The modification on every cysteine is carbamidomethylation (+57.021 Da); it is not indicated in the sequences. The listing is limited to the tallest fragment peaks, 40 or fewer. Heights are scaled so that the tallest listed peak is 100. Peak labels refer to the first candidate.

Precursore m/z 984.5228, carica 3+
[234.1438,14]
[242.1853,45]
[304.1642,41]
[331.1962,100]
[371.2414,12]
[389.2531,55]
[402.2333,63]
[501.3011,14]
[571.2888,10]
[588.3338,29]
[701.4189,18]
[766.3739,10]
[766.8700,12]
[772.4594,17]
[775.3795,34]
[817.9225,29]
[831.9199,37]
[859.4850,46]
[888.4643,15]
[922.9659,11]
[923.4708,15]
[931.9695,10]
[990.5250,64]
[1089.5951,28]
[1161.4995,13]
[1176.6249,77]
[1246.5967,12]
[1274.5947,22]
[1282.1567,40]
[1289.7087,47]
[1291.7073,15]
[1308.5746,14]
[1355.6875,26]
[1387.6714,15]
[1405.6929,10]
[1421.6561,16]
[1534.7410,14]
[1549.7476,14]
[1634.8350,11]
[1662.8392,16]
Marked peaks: y2 +SK = 234.1438, y3 +P = 331.1962, y4 +A = 402.2333, y5 +V = 501.3011, y6 +S = 588.3338, y7 +L = 701.4189, y8 +A = 772.4594, y9 +S = 859.4850, y10 +M = 990.5250, y11 +V = 1089.5951, y12 +S = 1176.6249, y13 +I = 1289.7087, y24²⁺ = 1282.1567, y25²⁺ +F = 1355.6875, b2 +IK = 242.1853, b3 +F = 389.2531, b11 = 1405.6929, b13 +SG = 1549.7476, b13²⁺ = 775.3795, b14 +I = 1662.8392, b14²⁺ = 831.9199, b15²⁺ +I = 888.4643, b16²⁺ +S = 931.9695, b3-H2O = 371.2414, b13-H2O²⁺ = 766.3739, b13-NH3²⁺ = 766.8700, b16-H2O²⁺ = 922.9659, b16-NH3²⁺ = 923.4708, a14 = 1634.8350
Suggested sequence: IKFPNFRDSWNSGIISVMSALSVAPSK, probability 99%
Mods: none
Error: +3.1 ppm
Backbone bonds with an ion: 16 of 26
Species: Mus musculus
Order not shown by the fragments: I1-K2, P4-N11, S12-G13, S26-K27

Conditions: The sample originates from Mus musculus. Sample conditions: genotype: wild type. Enzymatic digestion was performed using trypsin. Tandem mass spectra were obtained on Q Exactive Plus by means of HCD fragmentation.